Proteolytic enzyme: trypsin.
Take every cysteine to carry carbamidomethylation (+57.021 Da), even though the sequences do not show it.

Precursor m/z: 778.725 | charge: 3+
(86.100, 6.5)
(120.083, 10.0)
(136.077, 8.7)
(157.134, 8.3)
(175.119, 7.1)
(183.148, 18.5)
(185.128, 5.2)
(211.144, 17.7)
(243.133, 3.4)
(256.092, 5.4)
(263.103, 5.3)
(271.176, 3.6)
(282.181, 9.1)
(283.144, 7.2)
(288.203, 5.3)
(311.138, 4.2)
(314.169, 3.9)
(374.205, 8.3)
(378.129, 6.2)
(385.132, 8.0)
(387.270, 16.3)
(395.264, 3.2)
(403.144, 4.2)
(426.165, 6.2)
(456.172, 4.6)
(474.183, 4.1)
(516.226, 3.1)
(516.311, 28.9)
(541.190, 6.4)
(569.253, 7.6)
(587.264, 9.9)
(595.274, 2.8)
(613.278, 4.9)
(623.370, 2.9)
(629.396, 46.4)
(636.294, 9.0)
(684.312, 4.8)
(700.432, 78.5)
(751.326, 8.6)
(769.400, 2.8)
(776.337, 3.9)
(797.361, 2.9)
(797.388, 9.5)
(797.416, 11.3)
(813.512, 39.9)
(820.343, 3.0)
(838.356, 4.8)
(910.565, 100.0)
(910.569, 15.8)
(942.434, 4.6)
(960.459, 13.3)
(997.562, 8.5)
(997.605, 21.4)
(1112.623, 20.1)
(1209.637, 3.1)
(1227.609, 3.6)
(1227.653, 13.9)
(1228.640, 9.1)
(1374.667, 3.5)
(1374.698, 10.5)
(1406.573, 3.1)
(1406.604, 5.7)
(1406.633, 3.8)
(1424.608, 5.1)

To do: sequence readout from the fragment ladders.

Precursor record: m/z 778.725 | charge 3+ | neutral mass 2333.153 Da.

Reading from the C-terminal end, the y series starts at water plus a proton (19.018):
y1 175.119: +156.101 = R
y2 288.203: +113.084 = L/I
y3 387.270: +99.067 = V
y4 516.311: +129.041 = E
y5 629.396: +113.085 = L/I
y6 700.432: +71.036 = A
y7 813.512: +113.080 = L/I
y8 910.569: +97.057 = P
y9 997.605: +87.036 = S
y10 1112.623: +115.018 = D
y11 1227.653: +115.030 = D
Step from the last y ion to MH+: 1106.51 = an unread stretch

Start at 1.007 (a proton) and follow the b series from the N-terminus:
b2 185.128: +184.121 = a gap that may be A + L/I (this step gives no order)
b 587.264: +402.136 = an unread stretch
b 684.312: +97.048 = P
b 960.459: +276.147 = a gap that may be L/I + Y (this step gives no order)
b 1424.608: +464.149 = an unread stretch

From b 960.459, y 1227.653 and the neutral mass: 147.06 = F

Reading, N- to C-terminus: [184.121][402.136]P[276.147]FDDSPLALEVLR (unresolved stretches are given as masses). L = Leu or Ile.

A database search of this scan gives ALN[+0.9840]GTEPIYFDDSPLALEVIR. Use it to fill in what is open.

184.121 Da is AL, whose residues add up to 184.121.
402.136 Da is N[+0.9840]GTE, whose residues add up to 402.139.
276.147 Da is IY, whose residues add up to 276.147.
The whole peptide comes to 2333.179 Da, against 2333.153 measured.

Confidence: probable
Fragment annotation: 175.119 is y1; 288.203 is y2; 387.270 is y3; 516.311 is y4; 629.396 is y5; 700.432 is y6; 813.512 is y7; 910.569 is y8; 997.605 is y9; 1112.623 is y10; 1227.653 is y11; 769.400 is y13++; 185.128 is b2; 587.264 is b6; 684.312 is b7; 797.416 is b8; 960.459 is b9; 1424.608 is b13; 271.176 is y2-NH3; 1209.637 is y11-H2O; 569.253 is b6-H2O; 1406.604 is b13-H2O; 157.134 is a2; 183.148 is int PI-CO; 211.144 is int PI; 243.133 is int LE; 263.103 is int FD; 282.181 is int PLA; 283.144 is int YF-CO; 311.138 is int YF; 314.169 is int ALE; 374.205 is int PIY; 378.129 is int FDD; 395.264 is int PLAL; 403.144 is int N[+0.9840]GTE; 426.165 is int YFD; 541.190 is int YFDD; 623.370 is int PLALEV; 751.326 is int PIYFDD; 120.083 is imm(F); 136.077 is imm(Y)